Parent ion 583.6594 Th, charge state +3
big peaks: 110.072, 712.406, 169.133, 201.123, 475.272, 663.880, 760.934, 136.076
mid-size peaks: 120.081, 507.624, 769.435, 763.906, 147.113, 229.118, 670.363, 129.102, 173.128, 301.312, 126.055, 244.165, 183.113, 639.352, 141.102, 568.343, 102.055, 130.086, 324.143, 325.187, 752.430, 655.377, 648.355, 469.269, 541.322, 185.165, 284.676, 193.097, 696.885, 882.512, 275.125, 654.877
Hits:
1. LDPPPFSLIVETRHK (0.99)
Monoisotopic mass: 1747.9621 Da
Explained intensity: 62%
Bonds covered: 8 of 14
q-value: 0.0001
Source protein: Synaptojanin-1 (Synj1, Q8CHC4)
Residues: 13-27
Stretches of unproven order: L1-D2, P5-L8, T12-H14
Peaks accounted for:
  102.06 imm. E
  110.07 imm. H
  120.08 imm. F
  129.10 y_1-H2O
  130.09 y_1-NH3
  147.11 y_1
  201.12 a_2
  229.12 b_2
  475.27 y_12^3+
  507.62 y_13^3+
  541.32 y_4
  639.35 int(PPPFSL)
  654.88 y_11-H2O^2+
  655.38 int(PPFSLI)
  663.88 y_11^2+
  670.36 y_5
  712.41 y_12^2+
  760.93 y_13^2+
  769.44 y_6
  882.51 y_7

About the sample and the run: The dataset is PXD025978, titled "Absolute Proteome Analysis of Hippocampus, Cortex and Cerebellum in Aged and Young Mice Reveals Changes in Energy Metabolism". Sample from Mus musculus. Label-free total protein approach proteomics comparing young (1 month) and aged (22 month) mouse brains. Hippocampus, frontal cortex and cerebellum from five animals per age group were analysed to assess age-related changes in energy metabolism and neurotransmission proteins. Experimental condition: strain: C57BL/10J; extract: SDS lysate, MED FASP LysC and trypsin digest. Digested with trypsin. Acquisition details: instrument Q Exactive HF, fragmentation HCD.